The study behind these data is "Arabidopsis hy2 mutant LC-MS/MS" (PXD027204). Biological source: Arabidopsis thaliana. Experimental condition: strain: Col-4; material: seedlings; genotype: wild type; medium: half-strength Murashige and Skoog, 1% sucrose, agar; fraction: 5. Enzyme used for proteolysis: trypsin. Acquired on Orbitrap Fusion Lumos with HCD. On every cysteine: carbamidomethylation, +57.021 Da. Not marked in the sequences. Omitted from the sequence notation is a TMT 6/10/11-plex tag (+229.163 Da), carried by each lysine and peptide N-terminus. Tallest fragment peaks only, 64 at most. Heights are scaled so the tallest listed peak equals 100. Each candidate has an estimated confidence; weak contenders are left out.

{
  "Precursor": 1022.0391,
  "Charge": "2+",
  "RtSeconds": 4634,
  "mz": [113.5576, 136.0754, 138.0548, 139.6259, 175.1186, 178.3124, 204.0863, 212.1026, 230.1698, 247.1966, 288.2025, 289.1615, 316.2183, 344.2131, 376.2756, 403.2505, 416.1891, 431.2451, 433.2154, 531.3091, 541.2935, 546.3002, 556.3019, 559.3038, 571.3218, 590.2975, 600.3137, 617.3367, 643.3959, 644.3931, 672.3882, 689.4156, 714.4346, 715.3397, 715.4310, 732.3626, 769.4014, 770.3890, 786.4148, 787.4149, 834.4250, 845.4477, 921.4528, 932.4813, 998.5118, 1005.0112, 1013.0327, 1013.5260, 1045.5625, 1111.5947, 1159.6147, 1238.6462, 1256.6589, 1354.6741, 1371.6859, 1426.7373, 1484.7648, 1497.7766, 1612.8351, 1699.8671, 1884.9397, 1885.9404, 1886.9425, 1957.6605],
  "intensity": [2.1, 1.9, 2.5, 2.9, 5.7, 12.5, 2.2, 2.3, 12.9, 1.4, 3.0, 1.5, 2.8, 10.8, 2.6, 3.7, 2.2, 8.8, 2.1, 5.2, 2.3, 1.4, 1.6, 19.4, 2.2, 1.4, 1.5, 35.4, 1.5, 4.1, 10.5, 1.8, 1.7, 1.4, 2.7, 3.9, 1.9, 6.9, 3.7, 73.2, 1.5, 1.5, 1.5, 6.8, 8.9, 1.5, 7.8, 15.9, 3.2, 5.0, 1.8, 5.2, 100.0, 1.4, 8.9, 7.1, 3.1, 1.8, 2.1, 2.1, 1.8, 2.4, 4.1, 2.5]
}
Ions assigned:
175.1186	y1
289.1615	y2
433.2154	y4
546.3002	y5
617.3367	y6
732.3626	y7
845.4477	y8
932.4813	y9
1045.5625	y10
1159.6147	y11
1256.6589	y12
1371.6859	y13
1484.7648	y14
1612.8351	y15
1699.8671	y16
344.2131	b1
431.2451	b2
559.3038	b3
672.3882	b4
787.4149	b5
998.5118	b7
1111.5947	b8
1426.7373	b11
1497.7766	b12
416.1891	y4-NH3
600.3137	y6-NH3
715.3397	y7-NH3
1238.6462	y12-H2O
541.2935	b3-H2O
769.4014	b5-H2O
770.3890	b5-NH3
316.2183	a1
403.2505	a2
531.3091	a3
644.3931	a4
1013.0327	parent-H2O^2+
1013.5260	parent-NH3^2+
212.1026	PN internal
230.1698	intact tag
Sequence: NSQIDPNISLDALSGNR - 99%
Elemental formula: C82[13C]4H144N25[15N]O31
Calculated mass: 2042.0595 Da
Bond coverage: 15 of 16
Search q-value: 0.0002
Neutral mass: 2042.064 Da